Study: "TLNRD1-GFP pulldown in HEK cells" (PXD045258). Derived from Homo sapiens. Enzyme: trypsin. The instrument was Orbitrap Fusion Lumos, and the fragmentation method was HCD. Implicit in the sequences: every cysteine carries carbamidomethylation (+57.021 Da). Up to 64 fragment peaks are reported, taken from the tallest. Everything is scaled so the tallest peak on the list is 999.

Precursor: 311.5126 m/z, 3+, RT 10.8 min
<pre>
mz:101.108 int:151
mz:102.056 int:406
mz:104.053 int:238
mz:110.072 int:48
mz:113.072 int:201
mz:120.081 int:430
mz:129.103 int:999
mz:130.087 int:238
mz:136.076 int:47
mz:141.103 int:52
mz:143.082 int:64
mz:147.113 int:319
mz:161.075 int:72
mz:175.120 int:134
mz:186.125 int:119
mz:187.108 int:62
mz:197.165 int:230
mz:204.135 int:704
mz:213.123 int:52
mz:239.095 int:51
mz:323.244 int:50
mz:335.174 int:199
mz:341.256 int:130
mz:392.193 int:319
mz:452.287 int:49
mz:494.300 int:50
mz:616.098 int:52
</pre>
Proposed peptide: KVLEAGMGK [99%]
PTMs: none; Elemental formula: C40H73N11O12S; Calculated monoisotopic mass: 931.5161 Da; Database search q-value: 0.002; Order taken from the database: K1-L3, E4-A5
Labelled peaks: 101.108 is a1 | 102.056 is Imm-E | 104.053 is Imm-M | 129.103 is y1-H2O | 130.087 is y1-NH3 | 147.113 is y1 | 186.125 is y2-H2O | 187.108 is y2-NH3 | 204.135 is y2 | 323.244 is b3-H2O | 335.174 is y3 | 341.256 is b3 | 392.193 is y4 | 452.287 is b4-H2O